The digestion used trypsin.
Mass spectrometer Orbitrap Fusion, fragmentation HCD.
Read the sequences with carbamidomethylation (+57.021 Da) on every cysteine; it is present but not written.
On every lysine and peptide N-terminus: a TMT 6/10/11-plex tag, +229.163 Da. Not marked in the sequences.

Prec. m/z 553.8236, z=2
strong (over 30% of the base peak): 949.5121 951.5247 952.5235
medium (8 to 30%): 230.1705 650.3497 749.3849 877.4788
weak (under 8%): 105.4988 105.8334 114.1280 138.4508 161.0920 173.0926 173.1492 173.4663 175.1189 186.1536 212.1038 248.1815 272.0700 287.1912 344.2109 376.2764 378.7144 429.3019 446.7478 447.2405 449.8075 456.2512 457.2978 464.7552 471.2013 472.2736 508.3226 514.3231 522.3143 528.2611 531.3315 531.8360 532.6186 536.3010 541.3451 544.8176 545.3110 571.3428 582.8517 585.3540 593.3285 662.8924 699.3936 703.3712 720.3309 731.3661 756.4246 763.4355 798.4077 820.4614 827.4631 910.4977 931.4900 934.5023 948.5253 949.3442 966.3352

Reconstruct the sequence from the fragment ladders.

For the precursor at m/z 553.8236 in charge state 2+, the neutral mass is 1105.633 Da.

The y ladder begins at 19.018 (water plus a proton) and is read from the C-terminus:
y1 376.2764: +357.2586 = K(+229.16)
y2 536.3010: +160.0246 = C(+57.02)
y3 593.3285: +57.0275 = G
y4 650.3497: +57.0212 = G
y5 763.4355: +113.0858 = L/I
y6 820.4614: +57.0259 = G
From the end of the y ladder to the whole peptide (MH+): 286.18 = G with the terminal +229.16

b series (read from the N-terminus; start 1.007, a proton):
b1 287.1912: +286.1839 = G with the terminal +229.16
b2 344.2109: +57.0197 = G
b3 457.2978: +113.0869 = L/I
b4 514.3231: +57.0253 = G
b5 571.3428: +57.0197 = G
b6 731.3661: +160.0233 = C(+57.02)
Remainder from the last b ion to MH+ minus water: 357.26 = K(+229.16)

The peptide comes out as GGLGGCK, calculated mass 1105.632 Da. Telling L from I takes more than these masses.

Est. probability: 99%
Labelled peaks: [(230.17, "intact tag"), (287.19, "b1"), (344.21, "b2"), (376.28, "y1"), (429.30, "a3"), (457.30, "b3"), (514.32, "b4"), (536.30, "y2"), (544.82, "precursor-H2O++"), (545.31, "precursor-NH3++"), (571.34, "b5"), (593.33, "y3"), (650.35, "y4"), (731.37, "b6"), (763.44, "y5"), (820.46, "y6")]